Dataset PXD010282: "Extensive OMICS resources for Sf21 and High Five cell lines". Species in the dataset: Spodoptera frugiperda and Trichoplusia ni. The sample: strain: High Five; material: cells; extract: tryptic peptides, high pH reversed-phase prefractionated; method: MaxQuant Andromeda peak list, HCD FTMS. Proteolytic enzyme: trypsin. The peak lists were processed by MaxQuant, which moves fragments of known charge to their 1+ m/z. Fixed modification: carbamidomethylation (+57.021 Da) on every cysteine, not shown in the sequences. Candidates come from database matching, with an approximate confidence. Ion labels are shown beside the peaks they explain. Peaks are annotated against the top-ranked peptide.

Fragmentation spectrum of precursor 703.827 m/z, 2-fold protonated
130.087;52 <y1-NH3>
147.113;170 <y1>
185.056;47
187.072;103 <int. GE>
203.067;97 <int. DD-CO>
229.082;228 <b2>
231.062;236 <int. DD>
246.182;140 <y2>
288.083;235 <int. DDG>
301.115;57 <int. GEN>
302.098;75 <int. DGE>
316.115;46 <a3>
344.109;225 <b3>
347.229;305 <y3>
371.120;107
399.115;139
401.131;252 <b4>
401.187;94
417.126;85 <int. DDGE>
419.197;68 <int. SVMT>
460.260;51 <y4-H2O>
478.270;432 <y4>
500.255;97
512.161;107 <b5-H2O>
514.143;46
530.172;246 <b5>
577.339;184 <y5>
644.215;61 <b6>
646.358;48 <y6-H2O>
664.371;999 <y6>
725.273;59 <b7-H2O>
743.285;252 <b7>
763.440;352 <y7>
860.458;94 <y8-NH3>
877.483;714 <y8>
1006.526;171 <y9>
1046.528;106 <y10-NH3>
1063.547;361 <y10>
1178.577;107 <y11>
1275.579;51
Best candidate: [+42.0106]-ADDGENVSVMTVK (confidence 99%)
Formula: C57H95N15O24S
Calculated mass: 1405.6395 Da
Matched intensity: 92%
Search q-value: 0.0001
Measured neutral mass: 1405.639 Da
Order not shown by the fragments: A1-D2